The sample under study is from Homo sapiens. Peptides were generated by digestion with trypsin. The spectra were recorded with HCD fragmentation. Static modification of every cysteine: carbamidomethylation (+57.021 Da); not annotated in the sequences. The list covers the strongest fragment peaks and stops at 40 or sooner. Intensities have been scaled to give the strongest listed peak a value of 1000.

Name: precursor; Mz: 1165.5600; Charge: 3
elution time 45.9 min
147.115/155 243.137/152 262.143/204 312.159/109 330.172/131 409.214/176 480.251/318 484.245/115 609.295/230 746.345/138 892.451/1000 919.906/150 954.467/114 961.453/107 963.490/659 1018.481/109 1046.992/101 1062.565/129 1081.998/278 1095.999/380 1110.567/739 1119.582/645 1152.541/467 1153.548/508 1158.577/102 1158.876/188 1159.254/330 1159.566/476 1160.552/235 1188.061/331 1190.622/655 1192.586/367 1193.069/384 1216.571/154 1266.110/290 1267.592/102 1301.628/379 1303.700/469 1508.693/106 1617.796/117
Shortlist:
1. LESLSAESHRPPGN(+0.98)CGEVNGVIAGVAPSVEAFDK (low)
2. LESLSAESHRPPGNCGEVN(+0.98)GVIAGVAPSVEAFDK (low)
Same sequence; the site is what is uncertain.
Protein's organism: Homo sapiens | Precursor neutral mass: 3493.658 Da
Fragment annotation (best match):
| m/z | ion |
|---|---|
| 892.451 | y8 |
| 1110.567 | b10 |
| 963.490 | y9 |
| 1190.622 | y12 |
| 1119.582 | y11 |
| 1159.566 | p-H2O^3 |
| 1303.700 | y13 |
| 480.251 | y4 |
| 609.295 | y5 |
| 262.143 | y2 |
| 409.214 | y3 |
| 147.115 | y1 |
| 243.137 | b2 |
| 330.172 | b3 |
| 1062.565 | y10 |
| 1617.796 | y32-H2O^2 |
| 484.245 | internal PSVEA |
| 954.467 | b9 |
| 312.159 | b3-H2O |
| 1018.481 | b19^2 |
| 961.453 | b18^2 |
| 1046.992 | b20^2 |